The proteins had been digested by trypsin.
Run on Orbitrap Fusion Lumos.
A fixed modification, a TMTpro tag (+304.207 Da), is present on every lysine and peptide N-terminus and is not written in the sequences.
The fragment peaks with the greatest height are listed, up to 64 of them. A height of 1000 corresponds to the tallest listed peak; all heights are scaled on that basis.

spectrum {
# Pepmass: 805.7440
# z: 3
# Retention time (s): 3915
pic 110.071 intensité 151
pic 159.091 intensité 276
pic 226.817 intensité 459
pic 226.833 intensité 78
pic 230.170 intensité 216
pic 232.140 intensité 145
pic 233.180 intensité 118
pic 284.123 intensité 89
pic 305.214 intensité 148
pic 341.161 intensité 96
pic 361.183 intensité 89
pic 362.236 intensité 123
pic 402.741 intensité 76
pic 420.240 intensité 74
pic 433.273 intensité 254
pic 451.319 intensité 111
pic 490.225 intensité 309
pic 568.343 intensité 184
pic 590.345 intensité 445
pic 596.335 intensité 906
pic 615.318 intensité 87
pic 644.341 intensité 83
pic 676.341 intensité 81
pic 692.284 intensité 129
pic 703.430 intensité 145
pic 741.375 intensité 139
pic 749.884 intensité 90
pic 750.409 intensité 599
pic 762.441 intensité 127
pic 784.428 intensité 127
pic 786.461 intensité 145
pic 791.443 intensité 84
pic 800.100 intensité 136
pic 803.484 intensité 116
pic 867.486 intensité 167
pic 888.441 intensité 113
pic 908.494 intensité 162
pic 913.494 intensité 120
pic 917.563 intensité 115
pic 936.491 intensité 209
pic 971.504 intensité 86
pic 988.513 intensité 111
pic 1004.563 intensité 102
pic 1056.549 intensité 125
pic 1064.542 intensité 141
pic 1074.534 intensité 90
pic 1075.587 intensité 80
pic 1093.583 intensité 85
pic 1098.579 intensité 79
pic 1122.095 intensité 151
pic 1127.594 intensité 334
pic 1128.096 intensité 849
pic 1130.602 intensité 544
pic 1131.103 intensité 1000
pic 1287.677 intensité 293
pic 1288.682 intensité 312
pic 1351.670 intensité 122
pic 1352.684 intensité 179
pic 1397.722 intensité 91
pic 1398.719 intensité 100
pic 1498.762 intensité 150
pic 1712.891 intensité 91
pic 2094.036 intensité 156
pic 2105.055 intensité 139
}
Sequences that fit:
#1 GAYPGWQPDANSPVM(ox)HLVR	probable
Chemical formula: C102[13C]7H164N28[15N]2O30S; Theoretical neutral mass: 2414.2126 Da; Precursor mass error: -1.0 ppm; Intensity explained: 38%; Cleavages seen: 7 of 18; Measured neutral mass: 2414.210 Da; Residues the ladder does not order: P4-G5, P8-S12, P13-R19
Fragment annotation: 867.486 y7, 1351.670 y12, 676.341 y12(2+), 362.236 b1, 433.273 b2, 596.335 b3, 750.409 b5, 936.491 b6, 1064.542 b7, 803.484 y7-CH4SO, 1004.563 y9-CH4SO, 1287.677 y12-CH4SO, 644.341 y12-CH4SO(2+), 568.343 a3, 908.494 a6, 284.123 int(PDA), 341.161 int(PGW), 110.071 H immonium, 159.091 W immonium, 305.214 cleaved tag, 1288.682 y12-CH4SO 13C, 1352.684 y12 13C
Another precursor seems to contribute: GLDITITTTAKSDEEGR/3 at m/z 805.78, with 232.140 y2, 361.183 y3, 490.225 y4, 590.345 b3, 692.284 y6, 703.430 b4, 917.563 b6, 1397.722 y10, 1498.762 y11, 1712.891 y13